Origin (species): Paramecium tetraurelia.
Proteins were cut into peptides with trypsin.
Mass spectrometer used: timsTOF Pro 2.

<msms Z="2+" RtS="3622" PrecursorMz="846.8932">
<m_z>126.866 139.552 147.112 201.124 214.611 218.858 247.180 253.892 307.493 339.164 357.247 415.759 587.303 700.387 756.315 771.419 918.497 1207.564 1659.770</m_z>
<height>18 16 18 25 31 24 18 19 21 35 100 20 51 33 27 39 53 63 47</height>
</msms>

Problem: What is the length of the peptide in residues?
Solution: 14 residues in total.

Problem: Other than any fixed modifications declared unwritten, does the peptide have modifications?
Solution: Yes, carbamidomethylation on C5.

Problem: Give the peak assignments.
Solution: 147.11: y1 | 201.12: a2 | 339.16: b3-18 | 357.25: y3 | 587.30: y5 | 700.39: y6 | 771.42: y7 | 918.50: y8 | 1207.56: y10

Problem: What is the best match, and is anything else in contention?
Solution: EVQEC[Carbamidomethyl]EFAIDDPIK 99%